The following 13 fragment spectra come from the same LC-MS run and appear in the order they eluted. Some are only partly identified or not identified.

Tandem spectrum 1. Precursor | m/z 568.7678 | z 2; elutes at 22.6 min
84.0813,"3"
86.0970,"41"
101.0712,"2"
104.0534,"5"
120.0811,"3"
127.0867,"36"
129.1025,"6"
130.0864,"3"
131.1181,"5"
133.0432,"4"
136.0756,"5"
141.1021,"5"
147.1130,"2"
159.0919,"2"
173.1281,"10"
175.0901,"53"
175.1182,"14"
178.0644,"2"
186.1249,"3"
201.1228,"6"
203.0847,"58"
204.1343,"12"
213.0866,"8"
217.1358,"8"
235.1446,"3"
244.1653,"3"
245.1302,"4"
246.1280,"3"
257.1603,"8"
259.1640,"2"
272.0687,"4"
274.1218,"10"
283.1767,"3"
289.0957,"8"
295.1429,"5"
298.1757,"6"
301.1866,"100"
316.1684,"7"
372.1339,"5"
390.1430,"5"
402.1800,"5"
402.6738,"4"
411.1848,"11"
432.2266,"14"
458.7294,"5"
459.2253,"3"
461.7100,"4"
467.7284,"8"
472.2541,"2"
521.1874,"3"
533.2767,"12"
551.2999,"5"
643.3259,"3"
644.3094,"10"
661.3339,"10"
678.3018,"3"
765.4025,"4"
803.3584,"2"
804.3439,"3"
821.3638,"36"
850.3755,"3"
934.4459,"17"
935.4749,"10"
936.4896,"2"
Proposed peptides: {"AMIC[+57.0215]QTMPK[+57.0215]": "30%", "AMIC[+57.0215]QTM[+57.0215]PK": "10%"}
Too few site-determining ions to place the modification firmly.
Interpreted peaks, taking the likeliest candidate: 86.0970 [L/I immonium], 101.0712 [Q immonium], 104.0534 [M immonium], 133.0432 [C(cam) immonium], 175.0901 [a2], 186.1249 [y1-H2O], 203.0847 [b2], 204.1343 [y1], 217.1358 [int MI-CO], 245.1302 [int MI], 246.1280 [int IC[+57.0215]-CO], 274.1218 [int IC[+57.0215]], 283.1767 [y2-H2O], 289.0957 [int C[+57.0215]Q], 301.1866 [y2], 316.1684 [b3], 372.1339 [int C[+57.0215]QT-H2O], 390.1430 [int C[+57.0215]QT], 402.1800 [y6-H2O²⁺], 402.6738 [y6-NH3²⁺], 411.1848 [y6²⁺], 432.2266 [y3], 467.7284 [y7²⁺], 521.1874 [int C[+57.0215]QTM], 533.2767 [y4], 643.3259 [y5-H2O], 644.3094 [y5-NH3], 661.3339 [y5], 803.3584 [y6-H2O], 804.3439 [y6-NH3], 821.3638 [y6], 934.4459 [y7]

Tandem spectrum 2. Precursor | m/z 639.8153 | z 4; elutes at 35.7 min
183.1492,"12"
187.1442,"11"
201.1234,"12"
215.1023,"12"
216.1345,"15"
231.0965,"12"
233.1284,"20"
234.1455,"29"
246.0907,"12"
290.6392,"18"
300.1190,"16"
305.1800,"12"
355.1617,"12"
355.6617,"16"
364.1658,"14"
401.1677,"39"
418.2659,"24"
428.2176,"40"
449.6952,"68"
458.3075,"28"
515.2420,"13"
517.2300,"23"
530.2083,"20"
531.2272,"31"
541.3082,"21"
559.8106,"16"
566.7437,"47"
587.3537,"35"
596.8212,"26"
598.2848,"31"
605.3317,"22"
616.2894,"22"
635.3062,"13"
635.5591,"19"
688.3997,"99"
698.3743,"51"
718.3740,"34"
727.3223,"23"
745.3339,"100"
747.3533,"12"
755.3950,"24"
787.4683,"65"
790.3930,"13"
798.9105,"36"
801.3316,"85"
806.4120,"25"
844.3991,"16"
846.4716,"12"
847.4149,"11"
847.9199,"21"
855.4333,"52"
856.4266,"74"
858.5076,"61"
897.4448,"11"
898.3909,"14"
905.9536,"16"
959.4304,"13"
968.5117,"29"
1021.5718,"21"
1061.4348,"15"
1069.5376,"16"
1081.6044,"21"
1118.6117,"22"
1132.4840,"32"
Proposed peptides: {"KSPDSTEVDSNWQLIHGQDLASK via the M+1 peak": "99%"}
Interpreted peaks: 201.1234 [y4-NH3²⁺], 215.1023 [int VD], 216.1345 [b2], 231.0965 [int TE], 234.1455 [y2], 300.1190 [int SPD], 305.1800 [y3], 364.1658 [b7-H2O²⁺], 401.1677 [int PDST], 418.2659 [y4], 428.2176 [b4], 515.2420 [b5], 530.2083 [int PDSTE], 541.3082 [y10²⁺], 596.8212 [y11-NH3²⁺], 598.2848 [b6-H2O], 605.3317 [y11²⁺], 616.2894 [b6], 635.3062 [precursor-NH3⁴⁺], 635.5591 [precursor-NH3⁴⁺ isotope], 698.3743 [y12²⁺], 718.3740 [y7], 727.3223 [b7-H2O], 745.3339 [b7], 755.3950 [y13²⁺], 790.3930 [y14-NH3²⁺], 798.9105 [y14²⁺], 844.3991 [b8], 847.4149 [y15-H2O²⁺], 847.9199 [y15-NH3²⁺], 855.4333 [y8], 856.4266 [y15²⁺], 897.4448 [y16-NH3²⁺], 905.9536 [y16²⁺], 959.4304 [b9], 968.5117 [y9], 1081.6044 [y10]

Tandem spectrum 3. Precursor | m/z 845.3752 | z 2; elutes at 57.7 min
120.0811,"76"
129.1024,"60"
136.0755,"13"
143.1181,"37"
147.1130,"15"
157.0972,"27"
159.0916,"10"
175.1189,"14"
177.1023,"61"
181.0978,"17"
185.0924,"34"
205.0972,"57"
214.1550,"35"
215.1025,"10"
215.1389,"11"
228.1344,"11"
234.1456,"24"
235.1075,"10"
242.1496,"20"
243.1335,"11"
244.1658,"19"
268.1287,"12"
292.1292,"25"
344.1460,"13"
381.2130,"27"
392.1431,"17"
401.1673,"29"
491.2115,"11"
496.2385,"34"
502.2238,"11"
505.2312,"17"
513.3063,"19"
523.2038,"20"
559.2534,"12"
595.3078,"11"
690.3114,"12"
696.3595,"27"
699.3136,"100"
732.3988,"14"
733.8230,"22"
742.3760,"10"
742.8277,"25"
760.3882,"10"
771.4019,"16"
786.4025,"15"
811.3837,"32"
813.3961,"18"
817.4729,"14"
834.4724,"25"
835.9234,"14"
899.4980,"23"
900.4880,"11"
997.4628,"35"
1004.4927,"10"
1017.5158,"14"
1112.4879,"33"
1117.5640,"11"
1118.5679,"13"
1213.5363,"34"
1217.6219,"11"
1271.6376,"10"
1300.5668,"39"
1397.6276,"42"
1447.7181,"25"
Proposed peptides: {"GFSPSTDWDTVDFSK via the M+1 peak": "99%"}
Interpreted peaks: 120.0811 [F immonium], 129.1024 [y1-H2O], 147.1130 [y1], 157.0972 [int SP-CO], 159.0916 [W immonium], 177.1023 [a2], 185.0924 [int SP], 205.0972 [b2], 215.1025 [int VD], 234.1456 [y2], 235.1075 [int FS], 292.1292 [b3], 381.2130 [y3], 401.1673 [int PSTD], 496.2385 [y4], 559.2534 [b6-H2O], 595.3078 [y5], 690.3114 [y12-H2O²⁺], 696.3595 [y6], 699.3136 [y12²⁺], 733.8230 [y13-H2O²⁺], 742.8277 [y13²⁺], 811.3837 [y7], 997.4628 [y8], 1112.4879 [y9], 1213.5363 [y10], 1300.5668 [y11], 1397.6276 [y12]

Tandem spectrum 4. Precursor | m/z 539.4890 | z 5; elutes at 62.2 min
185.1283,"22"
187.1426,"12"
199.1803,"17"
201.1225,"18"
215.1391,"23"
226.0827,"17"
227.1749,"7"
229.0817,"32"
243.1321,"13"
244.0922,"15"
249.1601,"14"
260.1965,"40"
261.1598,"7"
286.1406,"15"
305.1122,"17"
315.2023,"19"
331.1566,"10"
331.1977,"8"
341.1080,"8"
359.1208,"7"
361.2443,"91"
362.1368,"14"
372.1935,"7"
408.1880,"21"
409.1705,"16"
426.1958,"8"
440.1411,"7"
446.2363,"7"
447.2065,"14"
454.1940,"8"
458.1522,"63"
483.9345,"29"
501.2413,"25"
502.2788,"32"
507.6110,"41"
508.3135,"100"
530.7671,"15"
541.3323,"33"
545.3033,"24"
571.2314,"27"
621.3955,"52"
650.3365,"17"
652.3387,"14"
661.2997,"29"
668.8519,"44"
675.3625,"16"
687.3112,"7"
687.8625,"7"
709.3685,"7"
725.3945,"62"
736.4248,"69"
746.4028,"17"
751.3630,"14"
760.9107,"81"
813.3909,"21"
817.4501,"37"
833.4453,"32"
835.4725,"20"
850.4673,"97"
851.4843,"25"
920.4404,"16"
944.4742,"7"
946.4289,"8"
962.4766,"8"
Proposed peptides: {"IWM[+15.9949]VDIDGLLALERPEGGLEGHKK via the M+1 peak": "90%"}
Interpreted peaks: 226.0827 [int EGG-H2O], 244.0922 [int EGG], 286.1406 [int IDG], 362.1368 [int M[+15.9949]VD], 446.2363 [y12³⁺], 447.2065 [b3], 483.9345 [y13³⁺], 507.6110 [y14³⁺], 545.3033 [y15³⁺], 661.2997 [b5], 668.8519 [y12²⁺], 725.3945 [y13²⁺], 760.9107 [y14²⁺], 817.4501 [y15²⁺], 946.4289 [b8]

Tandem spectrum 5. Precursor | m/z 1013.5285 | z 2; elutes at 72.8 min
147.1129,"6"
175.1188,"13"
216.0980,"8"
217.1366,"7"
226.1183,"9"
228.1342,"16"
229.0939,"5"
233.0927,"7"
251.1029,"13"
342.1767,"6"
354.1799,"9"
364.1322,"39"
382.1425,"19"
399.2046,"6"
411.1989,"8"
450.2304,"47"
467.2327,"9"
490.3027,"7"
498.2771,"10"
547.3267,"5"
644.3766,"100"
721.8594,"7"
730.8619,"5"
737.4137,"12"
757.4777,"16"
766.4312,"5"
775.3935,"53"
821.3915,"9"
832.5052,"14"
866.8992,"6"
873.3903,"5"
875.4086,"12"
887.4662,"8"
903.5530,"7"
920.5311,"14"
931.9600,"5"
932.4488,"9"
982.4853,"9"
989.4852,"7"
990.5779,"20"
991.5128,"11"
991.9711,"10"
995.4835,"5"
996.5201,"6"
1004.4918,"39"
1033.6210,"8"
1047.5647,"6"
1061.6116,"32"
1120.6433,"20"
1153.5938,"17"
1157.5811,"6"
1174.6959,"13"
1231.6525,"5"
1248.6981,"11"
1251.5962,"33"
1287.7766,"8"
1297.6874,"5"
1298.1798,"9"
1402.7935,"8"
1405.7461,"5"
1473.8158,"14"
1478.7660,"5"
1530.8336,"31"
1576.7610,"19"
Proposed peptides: {"YSMIGPQQSLYLPGPFVK via the M+1 peak": "99%"}
Interpreted peaks: 147.1129 [y1], 233.0927 [b2-H2O], 251.1029 [b2], 354.1799 [int PQQ], 364.1322 [b3-H2O], 382.1425 [b3], 399.2046 [int MIGP], 411.1989 [int GPQQ], 490.3027 [y4], 547.3267 [y5], 644.3766 [y6], 737.4137 [y13²⁺], 920.5311 [y8], 1033.6210 [y9], 1120.6433 [y10], 1248.6981 [y11], 1473.8158 [y13], 1530.8336 [y14]

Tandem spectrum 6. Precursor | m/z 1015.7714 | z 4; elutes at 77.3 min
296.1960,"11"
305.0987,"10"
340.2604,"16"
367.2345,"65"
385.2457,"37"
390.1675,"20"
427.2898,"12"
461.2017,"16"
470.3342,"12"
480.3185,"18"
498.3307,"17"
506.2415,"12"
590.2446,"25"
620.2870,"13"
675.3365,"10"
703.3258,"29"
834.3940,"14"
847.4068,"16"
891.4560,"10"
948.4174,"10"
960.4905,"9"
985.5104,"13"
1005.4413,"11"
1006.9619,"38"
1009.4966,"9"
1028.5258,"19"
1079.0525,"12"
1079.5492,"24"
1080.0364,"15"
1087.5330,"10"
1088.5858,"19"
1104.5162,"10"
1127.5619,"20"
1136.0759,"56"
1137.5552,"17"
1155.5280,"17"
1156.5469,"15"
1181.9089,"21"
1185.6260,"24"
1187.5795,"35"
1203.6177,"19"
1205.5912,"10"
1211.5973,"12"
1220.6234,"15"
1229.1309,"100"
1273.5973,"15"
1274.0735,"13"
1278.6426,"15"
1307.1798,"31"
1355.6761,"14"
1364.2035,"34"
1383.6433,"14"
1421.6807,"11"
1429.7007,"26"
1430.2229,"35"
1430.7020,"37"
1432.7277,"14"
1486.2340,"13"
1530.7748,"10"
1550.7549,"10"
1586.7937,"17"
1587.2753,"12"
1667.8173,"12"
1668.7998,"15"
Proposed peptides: {"LLISAPEYAELMNGVSVNTSSTLHVLDDKLNLNC[+57.0215]AQK via the M+2 peak": "98%"}
Interpreted peaks: 340.2604 [b3], 385.2457 [int LISA], 390.1675 [int PEY], 427.2898 [b4], 461.2017 [int APEY], 470.3342 [a5], 480.3185 [b5-H2O], 498.3307 [b5], 506.2415 [y4], 590.2446 [int PEYAE], 620.2870 [y5], 703.3258 [int PEYAEL], 847.4068 [y7], 960.4905 [y8], 1028.5258 [y18²⁺], 1079.0525 [y19²⁺], 1079.5492 [y19²⁺ isotope], 1088.5858 [y9], 1127.5619 [y20-NH3²⁺], 1136.0759 [y20²⁺], 1185.6260 [y21²⁺], 1187.5795 [y32³⁺], 1203.6177 [y10], 1220.6234 [y22-NH3²⁺], 1229.1309 [y22²⁺], 1278.6426 [y23²⁺], 1307.1798 [y24²⁺], 1355.6761 [y25-NH3²⁺], 1364.2035 [y25²⁺], 1429.7007 [y26²⁺], 1486.2340 [y27²⁺], 1530.7748 [y13], 1550.7549 [y28²⁺], 1667.8173 [y30²⁺]

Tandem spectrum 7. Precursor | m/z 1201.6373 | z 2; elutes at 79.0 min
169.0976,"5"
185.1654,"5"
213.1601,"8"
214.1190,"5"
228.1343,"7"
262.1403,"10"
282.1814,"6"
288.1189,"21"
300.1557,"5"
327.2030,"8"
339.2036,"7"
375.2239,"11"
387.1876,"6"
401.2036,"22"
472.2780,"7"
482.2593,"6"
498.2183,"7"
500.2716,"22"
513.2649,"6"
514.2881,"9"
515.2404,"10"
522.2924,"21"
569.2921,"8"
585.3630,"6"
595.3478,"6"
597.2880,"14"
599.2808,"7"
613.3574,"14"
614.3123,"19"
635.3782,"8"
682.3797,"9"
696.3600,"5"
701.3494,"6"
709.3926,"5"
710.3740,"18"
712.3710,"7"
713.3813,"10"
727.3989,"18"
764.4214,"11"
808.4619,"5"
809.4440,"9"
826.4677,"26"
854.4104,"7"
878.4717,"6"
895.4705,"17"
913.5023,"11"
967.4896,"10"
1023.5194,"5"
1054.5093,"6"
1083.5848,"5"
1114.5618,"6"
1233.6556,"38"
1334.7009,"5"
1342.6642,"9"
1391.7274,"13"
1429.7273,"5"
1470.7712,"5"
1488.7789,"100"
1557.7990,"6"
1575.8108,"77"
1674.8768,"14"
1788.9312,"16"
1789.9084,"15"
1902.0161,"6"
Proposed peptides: {"LVTGELNVSPGTPLQMEIFLDK via the M+1 peak": "99%"}
Interpreted peaks: 185.1654 [a2], 213.1601 [b2], 214.1190 [int NV], 228.1343 [int LN], 262.1403 [y2], 288.1189 [int TGE], 300.1557 [int GEL], 327.2030 [int LNV], 339.2036 [int PLQ], 375.2239 [y3], 387.1876 [int VTGE], 401.2036 [int TGEL], 472.2780 [a5], 482.2593 [b5-H2O], 500.2716 [b5], 522.2924 [y4], 585.3630 [a6], 595.3478 [b6-H2O], 613.3574 [b6], 635.3782 [y5], 696.3600 [y12²⁺], 709.3926 [b7-H2O], 710.3740 [b7-NH3], 712.3710 [int PLQMEI], 727.3989 [b7], 764.4214 [y6], 808.4619 [b8-H2O], 809.4440 [b8-NH3], 826.4677 [b8], 913.5023 [b9], 1023.5194 [y8], 1233.6556 [y10], 1334.7009 [y11], 1391.7274 [y12], 1470.7712 [y13-H2O], 1488.7789 [y13], 1557.7990 [y14-H2O], 1575.8108 [y14], 1674.8768 [y15], 1788.9312 [y16], 1902.0161 [y17]

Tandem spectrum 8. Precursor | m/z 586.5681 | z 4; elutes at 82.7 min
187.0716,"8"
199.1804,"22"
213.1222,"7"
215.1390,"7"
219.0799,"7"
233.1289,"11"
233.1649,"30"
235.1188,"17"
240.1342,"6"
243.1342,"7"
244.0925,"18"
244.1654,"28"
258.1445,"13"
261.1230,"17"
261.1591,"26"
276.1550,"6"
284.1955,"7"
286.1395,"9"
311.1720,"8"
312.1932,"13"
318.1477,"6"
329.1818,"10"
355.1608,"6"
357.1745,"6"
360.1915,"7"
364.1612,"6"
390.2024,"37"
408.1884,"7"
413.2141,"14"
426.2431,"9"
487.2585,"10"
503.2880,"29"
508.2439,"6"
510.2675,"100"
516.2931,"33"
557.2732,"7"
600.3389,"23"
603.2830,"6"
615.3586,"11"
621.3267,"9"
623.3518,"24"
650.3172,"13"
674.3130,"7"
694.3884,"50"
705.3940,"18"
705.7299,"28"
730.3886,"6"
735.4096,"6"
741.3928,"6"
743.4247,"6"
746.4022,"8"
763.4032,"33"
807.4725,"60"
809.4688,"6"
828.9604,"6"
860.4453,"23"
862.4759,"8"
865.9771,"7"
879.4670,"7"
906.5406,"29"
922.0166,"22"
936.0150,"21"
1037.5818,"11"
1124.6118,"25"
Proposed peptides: {"FLELPYVADGLSMVIALPHEK via the M+1 peak": "99%"}
Interpreted peaks: 187.0716 [int AD], 215.1390 [int LE-CO], 219.0799 [int SM], 233.1289 [int PY-CO], 233.1649 [a2], 235.1188 [int PH], 243.1342 [int LE], 244.0925 [int ADG], 258.1445 [y2-H2O], 261.1230 [int PY], 261.1591 [b2], 276.1550 [y2], 284.1955 [int VIA], 286.1395 [int VAD], 318.1477 [int SMV], 357.1745 [int ADGL], 360.1915 [int PYV], 364.1612 [int PHE], 390.2024 [b3], 413.2141 [y3], 503.2880 [b4], 510.2675 [y4], 600.3389 [b5], 623.3518 [y5], 694.3884 [y6], 735.4096 [a6], 763.4032 [b6], 807.4725 [y7], 862.4759 [b7], 906.5406 [y8], 1037.5818 [y9], 1124.6118 [y10]

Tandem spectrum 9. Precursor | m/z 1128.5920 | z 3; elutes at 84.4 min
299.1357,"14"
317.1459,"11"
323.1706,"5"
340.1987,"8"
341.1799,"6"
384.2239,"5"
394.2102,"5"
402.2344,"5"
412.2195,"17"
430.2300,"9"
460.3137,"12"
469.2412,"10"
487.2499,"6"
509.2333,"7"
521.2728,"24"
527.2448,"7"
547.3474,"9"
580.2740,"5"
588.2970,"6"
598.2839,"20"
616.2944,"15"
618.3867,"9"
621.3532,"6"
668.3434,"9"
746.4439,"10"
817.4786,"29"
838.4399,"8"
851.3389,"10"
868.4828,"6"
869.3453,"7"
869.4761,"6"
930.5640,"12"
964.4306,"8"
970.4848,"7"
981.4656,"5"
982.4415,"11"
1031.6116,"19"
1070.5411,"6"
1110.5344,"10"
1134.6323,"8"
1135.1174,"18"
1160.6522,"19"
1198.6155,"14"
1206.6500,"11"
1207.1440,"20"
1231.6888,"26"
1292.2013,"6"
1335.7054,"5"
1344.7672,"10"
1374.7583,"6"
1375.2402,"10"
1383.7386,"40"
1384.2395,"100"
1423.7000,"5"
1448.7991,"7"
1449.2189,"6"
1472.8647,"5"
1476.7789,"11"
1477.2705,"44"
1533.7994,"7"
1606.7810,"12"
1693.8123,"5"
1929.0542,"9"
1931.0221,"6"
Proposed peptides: {"SAASLGEPSGIGSPN[+0.9840]KPDLMQLAETIAQASSLIK via the M+1 peak": "80%", "SAASLGEPSGIGSPNKPDLMQ[+0.9840]LAETIAQASSLIK via the M+1 peak": "5%"}
Interpreted peaks, taking the likeliest candidate: 299.1357 [b4-H2O], 317.1459 [b4], 341.1799 [int PN[+0.9840]K], 384.2239 [int IAQA], 402.2344 [a5], 412.2195 [b5-H2O], 430.2300 [b5], 460.3137 [y4], 469.2412 [b6-H2O], 487.2499 [b6], 547.3474 [y5], 588.2970 [a7], 598.2839 [b7-H2O], 616.2944 [b7], 618.3867 [y6], 746.4439 [y7], 817.4786 [y8], 930.5640 [y9], 970.4848 [b11], 1031.6116 [y10], 1135.1174 [y21²⁺], 1160.6522 [y11], 1198.6155 [y23-NH3²⁺], 1207.1440 [y23²⁺], 1231.6888 [y12], 1292.2013 [y25²⁺], 1335.7054 [y26²⁺], 1344.7672 [y13], 1375.2402 [y27-H2O²⁺], 1384.2395 [y27²⁺], 1477.2705 [y29²⁺], 1533.7994 [y30²⁺], 1929.0542 [y18]

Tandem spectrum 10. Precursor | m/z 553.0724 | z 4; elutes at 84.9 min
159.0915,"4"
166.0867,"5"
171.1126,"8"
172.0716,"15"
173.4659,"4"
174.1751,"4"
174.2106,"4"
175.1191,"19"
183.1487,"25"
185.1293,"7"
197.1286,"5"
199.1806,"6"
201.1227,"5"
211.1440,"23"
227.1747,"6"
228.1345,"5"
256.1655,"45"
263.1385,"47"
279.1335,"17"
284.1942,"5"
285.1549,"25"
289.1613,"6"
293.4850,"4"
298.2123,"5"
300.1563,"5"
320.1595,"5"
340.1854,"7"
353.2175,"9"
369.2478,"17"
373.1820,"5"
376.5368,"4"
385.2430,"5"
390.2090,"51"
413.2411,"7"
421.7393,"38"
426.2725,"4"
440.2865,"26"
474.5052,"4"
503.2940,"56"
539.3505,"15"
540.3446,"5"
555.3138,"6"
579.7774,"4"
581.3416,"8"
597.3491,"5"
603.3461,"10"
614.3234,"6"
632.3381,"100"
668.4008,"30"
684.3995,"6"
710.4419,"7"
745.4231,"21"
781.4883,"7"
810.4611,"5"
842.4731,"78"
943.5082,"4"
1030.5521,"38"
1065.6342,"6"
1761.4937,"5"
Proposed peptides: {"AALLAVEILNGISTPIEITNR via the M+1 peak": "98%"}
Interpreted peaks: 171.1126 [int AV], 172.0716 [int NG], 175.1191 [y1], 183.1487 [int PI-CO], 185.1293 [int AL], 199.1806 [int LL-CO], 201.1227 [int IS], 211.1440 [int PI], 227.1747 [int LL], 228.1345 [int LN], 256.1655 [b3], 284.1942 [int LAV], 285.1549 [int LNG], 289.1613 [y2], 298.2123 [int ALL], 300.1563 [int AVE], 340.1854 [int PIE], 369.2478 [b4], 373.1820 [y3-NH3], 390.2090 [y3], 413.2411 [int LAVE], 421.7393 [y7²⁺], 440.2865 [b5], 503.2940 [y4], 539.3505 [b6], 614.3234 [y5-H2O], 632.3381 [y5], 668.4008 [b7], 745.4231 [y6], 781.4883 [b8], 842.4731 [y7], 1030.5521 [y9], 1065.6342 [b11]

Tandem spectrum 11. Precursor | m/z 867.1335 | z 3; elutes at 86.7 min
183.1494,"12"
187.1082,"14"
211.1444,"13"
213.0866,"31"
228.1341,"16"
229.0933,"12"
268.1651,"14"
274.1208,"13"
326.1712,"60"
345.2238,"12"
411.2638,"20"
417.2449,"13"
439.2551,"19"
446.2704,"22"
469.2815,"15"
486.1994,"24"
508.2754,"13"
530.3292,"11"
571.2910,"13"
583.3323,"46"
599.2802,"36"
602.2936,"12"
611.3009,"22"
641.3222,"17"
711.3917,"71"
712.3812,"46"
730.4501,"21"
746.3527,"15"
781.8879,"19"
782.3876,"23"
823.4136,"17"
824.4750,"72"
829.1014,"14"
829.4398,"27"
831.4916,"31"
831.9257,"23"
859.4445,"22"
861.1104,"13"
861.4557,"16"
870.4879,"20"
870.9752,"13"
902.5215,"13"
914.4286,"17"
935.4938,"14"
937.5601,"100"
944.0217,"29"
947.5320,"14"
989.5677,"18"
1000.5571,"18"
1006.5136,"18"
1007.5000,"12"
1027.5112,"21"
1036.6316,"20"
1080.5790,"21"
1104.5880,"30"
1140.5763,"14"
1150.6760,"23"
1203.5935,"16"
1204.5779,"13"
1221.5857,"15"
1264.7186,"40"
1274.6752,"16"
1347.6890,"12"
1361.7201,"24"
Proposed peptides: {"LPDLC[+57.0215]IFFNTLNNVLIQHTAVR via the M+1 peak": "90%", "PLDLC[+57.0215]IFFNTLNNVLIQHTAVR via the M+1 peak": "10%"}
These differ by one swap of neighbours.
Interpreted peaks, taking the likeliest candidate: 183.1494 [a2], 211.1444 [b2], 213.0866 [int PD], 228.1341 [int LN], 229.0933 [int NN], 274.1208 [int LC[+57.0215]], 326.1712 [b3], 345.2238 [y3], 411.2638 [a4], 439.2551 [b4], 446.2704 [y4], 469.2815 [y8²⁺], 486.1994 [int PDLC[+57.0215]], 571.2910 [a5], 583.3323 [y5], 599.2802 [b5], 711.3917 [y6], 712.3812 [b6], 746.3527 [int PDLC[+57.0215]IF], 824.4750 [y7], 859.4445 [b7], 861.1104 [precursor-NH3³⁺], 870.4879 [y15²⁺], 935.4938 [y16-NH3²⁺], 937.5601 [y8], 944.0217 [y16²⁺], 1000.5571 [y17²⁺], 1006.5136 [b8], 1036.6316 [y9], 1080.5790 [y18²⁺], 1150.6760 [y10], 1203.5935 [b10-H2O], 1204.5779 [b10-NH3], 1221.5857 [b10], 1264.7186 [y11]

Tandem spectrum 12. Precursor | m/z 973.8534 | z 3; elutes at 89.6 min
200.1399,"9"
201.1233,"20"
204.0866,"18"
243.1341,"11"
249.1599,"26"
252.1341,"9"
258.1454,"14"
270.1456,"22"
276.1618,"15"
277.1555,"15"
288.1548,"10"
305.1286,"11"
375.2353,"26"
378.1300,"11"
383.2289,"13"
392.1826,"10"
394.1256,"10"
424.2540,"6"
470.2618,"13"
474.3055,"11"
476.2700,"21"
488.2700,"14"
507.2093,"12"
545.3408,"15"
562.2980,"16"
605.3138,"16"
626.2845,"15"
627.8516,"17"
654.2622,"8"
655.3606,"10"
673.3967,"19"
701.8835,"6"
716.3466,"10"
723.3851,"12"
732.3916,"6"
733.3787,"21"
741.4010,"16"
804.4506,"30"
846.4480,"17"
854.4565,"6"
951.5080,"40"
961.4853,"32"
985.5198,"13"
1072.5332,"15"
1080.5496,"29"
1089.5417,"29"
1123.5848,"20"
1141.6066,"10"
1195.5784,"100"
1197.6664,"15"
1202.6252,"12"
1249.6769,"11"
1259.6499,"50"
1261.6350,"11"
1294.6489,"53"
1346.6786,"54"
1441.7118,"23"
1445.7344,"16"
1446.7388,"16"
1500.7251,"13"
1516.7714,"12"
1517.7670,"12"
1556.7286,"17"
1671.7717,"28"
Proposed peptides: {"VTSISPGVVATELFAVSGLQDIQESIEK via the M+2 peak": "99%"}
Interpreted peaks: 201.1233 [b2], 243.1341 [int EL], 258.1454 [y2-H2O], 270.1456 [b3-H2O], 288.1548 [b3], 383.2289 [b4-H2O], 424.2540 [int PGVVA], 470.2618 [b5-H2O], 476.2700 [y4], 488.2700 [b5], 605.3138 [y5], 716.3466 [y6-NH3], 723.3851 [y13²⁺], 733.3787 [y6], 846.4480 [y7], 961.4853 [y8], 1080.5496 [y20-NH3²⁺], 1089.5417 [y9], 1123.5848 [b12-H2O], 1141.6066 [b12], 1202.6252 [y10], 1259.6499 [y11], 1346.6786 [y12], 1445.7344 [y13], 1446.7388 [y13 isotope], 1516.7714 [y14], 1517.7670 [y14 isotope]

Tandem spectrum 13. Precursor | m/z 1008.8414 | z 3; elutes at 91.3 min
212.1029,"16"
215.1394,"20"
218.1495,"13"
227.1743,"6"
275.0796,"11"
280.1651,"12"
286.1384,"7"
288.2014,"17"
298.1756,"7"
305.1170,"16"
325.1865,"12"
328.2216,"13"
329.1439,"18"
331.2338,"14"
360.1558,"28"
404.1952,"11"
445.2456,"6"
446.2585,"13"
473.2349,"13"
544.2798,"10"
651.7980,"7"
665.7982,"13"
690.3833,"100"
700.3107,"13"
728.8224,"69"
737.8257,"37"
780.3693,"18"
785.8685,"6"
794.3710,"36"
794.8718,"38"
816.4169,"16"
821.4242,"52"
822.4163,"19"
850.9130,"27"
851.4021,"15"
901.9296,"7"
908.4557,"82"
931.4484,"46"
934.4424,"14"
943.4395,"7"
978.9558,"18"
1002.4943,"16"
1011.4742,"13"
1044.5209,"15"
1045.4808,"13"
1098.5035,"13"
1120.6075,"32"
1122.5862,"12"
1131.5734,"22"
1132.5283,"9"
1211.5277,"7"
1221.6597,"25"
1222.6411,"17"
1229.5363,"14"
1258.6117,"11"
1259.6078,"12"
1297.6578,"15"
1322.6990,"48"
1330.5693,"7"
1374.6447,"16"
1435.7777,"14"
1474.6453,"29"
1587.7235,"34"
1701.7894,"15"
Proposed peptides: {"DGIPLHFC[+57.0215]ASMTSGLITTIVSMPFDIAK via the M+2 peak": "99%"}
Interpreted peaks: 215.1394 [int IT], 218.1495 [y2], 227.1743 [int LI], 286.1384 [b3], 328.2216 [int LIT], 331.2338 [y3], 360.1558 [int PFD], 446.2585 [y4], 544.2798 [int PFDIA], 665.7982 [b12²⁺], 690.3833 [y6], 700.3107 [b13-H2O²⁺], 728.8224 [b14-H2O²⁺], 737.8257 [b14²⁺], 794.3710 [b15²⁺], 794.8718 [b15²⁺ isotope], 821.4242 [y7], 850.9130 [b16²⁺], 908.4557 [y8], 1002.4943 [precursor-NH3³⁺], 1011.4742 [b9], 1098.5035 [b10], 1120.6075 [y10], 1211.5277 [b11-H2O], 1221.6597 [y11], 1229.5363 [b11], 1322.6990 [y12], 1330.5693 [b12], 1435.7777 [y13], 1474.6453 [b14], 1587.7235 [b15]

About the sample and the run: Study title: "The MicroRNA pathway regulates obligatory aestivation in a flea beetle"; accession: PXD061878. Source organism: Psylliodes chrysocephalus. Conditions of this sample: material: whole body, adult females (pool of 4). The digesting enzyme was trypsin. Acquisition: HCD on Q Exactive.